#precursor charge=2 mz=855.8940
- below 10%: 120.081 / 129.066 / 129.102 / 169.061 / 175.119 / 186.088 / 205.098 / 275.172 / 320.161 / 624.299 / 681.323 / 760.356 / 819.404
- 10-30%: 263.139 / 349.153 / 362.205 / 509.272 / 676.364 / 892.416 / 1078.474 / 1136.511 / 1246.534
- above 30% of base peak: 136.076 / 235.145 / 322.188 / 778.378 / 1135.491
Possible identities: {"VYGQQGGENPGN(+0.98)FSGAK": "99%"}
Mods: deamidation on N12; Elemental formula: C73H107N21O27; Calculated mass: 1709.7645 Da; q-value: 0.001; From protein: Heat shock cognate 70 kDa protein 2 (hspE-1, Q557E0); Organism: Dictyostelium discoideum; Stretches of unproven order: V1-Y2, G7-E8, G15-K17
Ion assignments: 275.172 (y3) | 362.205 (y4) | 509.272 (y5) | 624.299 (y6) | 681.323 (y7) | 778.378 (y8) | 892.416 (y9) | 1078.474 (y11) | 1135.491 (y12) | 263.139 (b2) | 320.161 (b3) | 129.102 (y1-H2O) | 760.356 (y8-H2O) | 1246.534 (y13-NH3) | 235.145 (a2) | 129.066 (internal GA) | 186.088 (internal GQ) | 349.153 (internal YGQ) | 120.081 (Imm-F) | 136.076 (Imm-Y)

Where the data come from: organism=Dictyostelium discoideum. Protease for the digest: trypsin. Which instrument and fragmentation? Q Exactive and HCD.